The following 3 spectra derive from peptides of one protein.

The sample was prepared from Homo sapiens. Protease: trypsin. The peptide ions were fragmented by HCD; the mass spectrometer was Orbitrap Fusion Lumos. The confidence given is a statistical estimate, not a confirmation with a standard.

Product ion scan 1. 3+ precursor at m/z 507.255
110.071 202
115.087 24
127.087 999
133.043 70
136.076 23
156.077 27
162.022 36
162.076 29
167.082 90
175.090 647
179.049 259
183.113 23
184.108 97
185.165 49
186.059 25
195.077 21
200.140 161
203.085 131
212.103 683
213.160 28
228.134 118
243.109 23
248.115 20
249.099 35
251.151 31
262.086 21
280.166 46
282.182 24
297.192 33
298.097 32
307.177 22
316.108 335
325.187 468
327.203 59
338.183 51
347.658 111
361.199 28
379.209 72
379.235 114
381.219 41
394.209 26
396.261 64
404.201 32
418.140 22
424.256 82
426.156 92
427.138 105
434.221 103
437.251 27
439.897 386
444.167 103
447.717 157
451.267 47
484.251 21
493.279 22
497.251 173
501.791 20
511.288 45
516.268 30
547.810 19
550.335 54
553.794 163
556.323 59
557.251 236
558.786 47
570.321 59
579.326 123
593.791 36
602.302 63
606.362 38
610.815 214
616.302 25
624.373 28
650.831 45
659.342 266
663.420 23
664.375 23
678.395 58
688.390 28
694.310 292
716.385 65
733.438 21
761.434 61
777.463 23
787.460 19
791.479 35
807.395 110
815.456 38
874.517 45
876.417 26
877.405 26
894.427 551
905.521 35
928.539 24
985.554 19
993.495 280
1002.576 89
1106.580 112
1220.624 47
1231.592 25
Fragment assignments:
y1 179.05
y2 316.11
y3 444.17
y4 557.25
y5 694.31
y5 2+ 347.66
y6 807.40
y6 2+ 404.20
y7 894.43
y7 2+ 447.72
y8 993.50
y8 2+ 497.25
y9 1106.58
y9 2+ 553.79
y10 1220.62
y10 2+ 610.82
y11 2+ 659.34
y11 3+ 439.90
b2 203.09
y2-H2O 298.10
y3-H2O 426.16
y3-NH3 427.14
y7-H2O 876.42
y7-NH3 877.41
y10-NH3 2+ 602.30
y11-NH3 2+ 650.83
a2 175.09
int(PN-CO) 184.11
int(LV-CO) 185.17
int(NL-CO) 200.14
int(PN) 212.10
int(LV) 213.16
int(NL) 228.13
int(LH) 251.15
int(PNL) 325.19
int(NLV) 327.20
int(SLH) 338.18
int(HLQ) 379.21
int(PNLV) 424.26
int(VSLH) 437.25
int(SLHL) 451.27
int(PNLVS) 511.29
int(HLQH) 516.27
int(PNLVSL) 624.37
Imm-H 110.07
Imm-C(cam) 133.04
Rank 1: AMPNLVSLHLQHC(+57.02) (prob. 0.99)

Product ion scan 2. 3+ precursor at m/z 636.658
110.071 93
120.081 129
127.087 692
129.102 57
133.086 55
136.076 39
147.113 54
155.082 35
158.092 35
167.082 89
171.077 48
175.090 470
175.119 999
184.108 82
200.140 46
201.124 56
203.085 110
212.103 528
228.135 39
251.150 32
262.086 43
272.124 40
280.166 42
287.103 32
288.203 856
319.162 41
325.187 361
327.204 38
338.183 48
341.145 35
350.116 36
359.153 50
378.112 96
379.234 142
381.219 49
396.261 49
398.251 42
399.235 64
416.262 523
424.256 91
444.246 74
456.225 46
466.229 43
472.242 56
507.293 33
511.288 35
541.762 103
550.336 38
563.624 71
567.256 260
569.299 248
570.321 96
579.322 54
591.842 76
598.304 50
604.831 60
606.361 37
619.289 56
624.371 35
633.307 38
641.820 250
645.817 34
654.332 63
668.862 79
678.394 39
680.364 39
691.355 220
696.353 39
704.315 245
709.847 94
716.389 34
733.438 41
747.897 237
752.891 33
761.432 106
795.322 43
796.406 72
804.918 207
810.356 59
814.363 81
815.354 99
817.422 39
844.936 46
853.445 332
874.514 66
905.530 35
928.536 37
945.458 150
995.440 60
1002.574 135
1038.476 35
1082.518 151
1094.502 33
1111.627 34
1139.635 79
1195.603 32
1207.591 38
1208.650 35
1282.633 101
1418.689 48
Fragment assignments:
y1 175.12
y2 288.20
y3 416.26
y4 567.26
y5 704.32
y7 945.46
y8 1082.52
y8 2+ 541.76
y9 1195.60
y9 2+ 598.30
y10 1282.63
y10 2+ 641.82
y11 2+ 691.36
y12 2+ 747.90
y13 2+ 804.92
y14 2+ 853.45
y14 3+ 569.30
b2 203.09
y1-NH3 158.09
y3-H2O 398.25
y3-NH3 399.24
y6-NH3 815.35
y10-NH3 2+ 633.31
y13-NH3 2+ 796.41
y14-NH3 2+ 844.94
a2 175.09
int(PN-CO) 184.11
int(NL-CO) 200.14
int(SL) 201.12
int(PN) 212.10
int(NL) 228.14
int(LH) 251.15
int(PNL) 325.19
int(NLV) 327.20
int(SLH) 338.18
int(PNLV) 424.26
int(MPNL) 456.23
int(PNLVS) 511.29
int(PNLVSL) 624.37
Imm-H 110.07
Rank 1: AMPNLVSLHLQHC(+47.98)QIR (prob. 0.90)

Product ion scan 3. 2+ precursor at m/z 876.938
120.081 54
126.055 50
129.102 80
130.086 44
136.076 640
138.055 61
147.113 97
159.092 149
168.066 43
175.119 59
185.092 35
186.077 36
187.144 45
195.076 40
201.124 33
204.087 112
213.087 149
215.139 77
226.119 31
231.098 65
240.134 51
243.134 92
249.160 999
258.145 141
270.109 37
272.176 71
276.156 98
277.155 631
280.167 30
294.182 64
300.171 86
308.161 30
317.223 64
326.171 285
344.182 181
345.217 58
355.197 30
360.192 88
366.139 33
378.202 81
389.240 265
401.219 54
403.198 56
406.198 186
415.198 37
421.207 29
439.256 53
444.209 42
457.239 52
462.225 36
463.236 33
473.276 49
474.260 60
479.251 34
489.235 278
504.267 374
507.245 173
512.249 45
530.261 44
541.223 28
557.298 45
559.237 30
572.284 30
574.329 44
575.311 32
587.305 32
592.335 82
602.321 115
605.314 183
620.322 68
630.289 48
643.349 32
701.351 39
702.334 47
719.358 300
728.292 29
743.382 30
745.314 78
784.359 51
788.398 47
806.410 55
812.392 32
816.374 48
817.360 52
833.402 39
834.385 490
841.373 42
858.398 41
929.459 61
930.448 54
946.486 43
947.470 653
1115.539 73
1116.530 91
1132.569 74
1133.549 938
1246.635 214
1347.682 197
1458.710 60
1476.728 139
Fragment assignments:
y1 147.11
y2 276.16
y3 389.24
y4 504.27
y5 605.31
y6 719.36
y7 834.39
y8 947.47
y9 1133.55
y10 1246.64
y11 1347.68
y12 1476.73
b2 277.16
b3 406.20
b4 507.25
b6 806.41
y1-H2O 129.10
y1-NH3 130.09
y2-H2O 258.15
y5-H2O 587.31
y6-H2O 701.35
y6-NH3 702.33
y7-H2O 816.37
y7-NH3 817.36
y8-H2O 929.46
y8-NH3 930.45
y9-H2O 1115.54
y9-NH3 1116.53
y12-H2O 1458.71
b4-H2O 489.24
b5-H2O 602.32
b6-H2O 788.40
a2 249.16
a3 378.20
a4 479.25
int(TL-CO) 187.14
int(ET-H2O) 213.09
int(TL) 215.14
int(ET) 231.10
int(LE) 243.13
int(LW-CO) 272.18
int(LW) 300.17
int(LET-H2O) 326.17
int(LET) 344.18
int(TLW) 401.22
int(WLD) 415.20
int(LDNT) 444.21
int(ETLW) 530.26
Imm-Y 136.08
Imm-W 159.09
Rank 1: YLETLWLDNTN(+0.98)LEK (prob. 0.99)

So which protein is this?
Chondroadherin (CHAD, O15335).

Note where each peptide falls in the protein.
AMPNLVSLHLQHC (73-85), AMPNLVSLHLQHCQIR (73-88), YLETLWLDNTNLEK (245-258).

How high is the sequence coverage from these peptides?
In residues: 30 of 359, or 8%.